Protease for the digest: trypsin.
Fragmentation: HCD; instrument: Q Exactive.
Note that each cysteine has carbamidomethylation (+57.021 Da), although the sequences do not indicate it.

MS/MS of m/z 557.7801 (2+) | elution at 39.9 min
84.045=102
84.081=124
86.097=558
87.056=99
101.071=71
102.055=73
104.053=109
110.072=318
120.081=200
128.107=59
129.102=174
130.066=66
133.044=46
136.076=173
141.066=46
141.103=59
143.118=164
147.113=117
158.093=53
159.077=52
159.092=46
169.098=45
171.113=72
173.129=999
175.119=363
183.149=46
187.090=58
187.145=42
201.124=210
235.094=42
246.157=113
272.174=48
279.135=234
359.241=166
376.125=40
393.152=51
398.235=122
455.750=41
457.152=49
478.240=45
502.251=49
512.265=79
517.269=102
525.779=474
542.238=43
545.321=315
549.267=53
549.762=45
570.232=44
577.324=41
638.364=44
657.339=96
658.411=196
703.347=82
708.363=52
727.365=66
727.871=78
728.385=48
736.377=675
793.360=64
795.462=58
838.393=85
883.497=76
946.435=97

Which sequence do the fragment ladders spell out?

The precursor's neutral mass is 1113.546 Da, given m/z 557.7801 and charge 2+.

y series, C-terminal residue first, counted from water plus a proton (19.018):
y1 175.119: +156.101 = R
y2 246.157: +71.038 = A
y3 359.241: +113.084 = L/I
y4 545.321: +186.080 = W
y5 658.411: +113.090 = L/I
y6 795.462: +137.051 = H
What remains between the final y ion and the whole peptide (MH+)? 319.09 = a stretch of undetermined residues

For the b series, read from the N-terminus and start from a proton (1.007):
b ion 457.152: +456.145 = a stretch of undetermined residues
b ion 570.232: +113.080 = L/I

From these steps alone: {319.09}HLWLAR. Each L may be isoleucine.

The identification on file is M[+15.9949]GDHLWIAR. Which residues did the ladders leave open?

The gap of 319.09 is M[+15.9949]GD, calculated 319.084.
The peptide's calculated mass is 1113.539 Da.

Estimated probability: 0.99
Interpreted peaks: {"Imm-L/I": 86.097, "Imm-M": 104.053, "Imm-H": 110.072, "b2-64": 141.066, "y1-17": 158.093, "Imm-W": 159.092, "y1": 175.119, "y2": 246.157, "y3": 359.241, "b4-64": 393.152, "y6(2+)": 398.235, "y7(2+)": 455.750, "b4": 457.152, "precursor-64(2+)": 525.779, "a5": 542.238, "y4": 545.321, "precursor-17(2+)": 549.267, "b5": 570.232, "y5": 658.411, "y6": 795.462}